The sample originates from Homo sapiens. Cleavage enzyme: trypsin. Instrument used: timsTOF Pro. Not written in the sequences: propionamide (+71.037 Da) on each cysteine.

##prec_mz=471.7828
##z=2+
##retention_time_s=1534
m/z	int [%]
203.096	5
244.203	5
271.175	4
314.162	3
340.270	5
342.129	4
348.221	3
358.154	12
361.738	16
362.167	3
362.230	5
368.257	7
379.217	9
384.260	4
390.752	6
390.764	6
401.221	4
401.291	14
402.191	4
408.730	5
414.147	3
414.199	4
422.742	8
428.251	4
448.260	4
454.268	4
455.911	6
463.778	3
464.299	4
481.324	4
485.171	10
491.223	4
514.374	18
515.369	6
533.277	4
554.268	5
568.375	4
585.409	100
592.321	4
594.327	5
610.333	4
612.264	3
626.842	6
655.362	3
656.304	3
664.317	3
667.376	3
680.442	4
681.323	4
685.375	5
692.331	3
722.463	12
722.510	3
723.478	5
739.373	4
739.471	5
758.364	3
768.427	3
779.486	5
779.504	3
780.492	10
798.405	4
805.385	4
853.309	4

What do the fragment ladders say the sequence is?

The precursor at m/z 471.7828, charge 2+, has a neutral mass of 941.551 Da.

y ions, from the C-terminus, starting at water plus a proton (19.018):
y 401.291: +382.273 = an unassigned stretch
y 514.374: +113.083 = L/I
y 585.409: +71.035 = A
y 722.463: +137.054 = H
y 779.486: +57.023 = G
Beyond the last y ion, up to the whole peptide (MH+): 163.07 = Y

b series (read from the N-terminus; start 1.007, a proton):
b 358.154: +357.147 = an unassigned stretch
b 655.362: +297.208 = an unassigned stretch
b 768.427: +113.065 = L/I
Going from the last b ion to the whole peptide (MH+ minus water): 156.12 = R

b 655.362 plus y 401.291 differs from the neutral mass plus two protons by 113.09 = L/I

The peptide YGHAILLR is the match, with a theoretical mass of 941.545 Da. Telling L from I takes more than these masses.

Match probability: 99%
Fragment ions:
y(2)-NH3 271.175
b(3) 358.154
y(6) 2+ 361.738
y(3)-NH3 384.260
y(3) 401.291
y(4) 514.374
y(5)-NH3 568.375
y(5) 585.409
b(6) 655.362
y(6) 722.463
b(7) 768.427
y(7) 779.486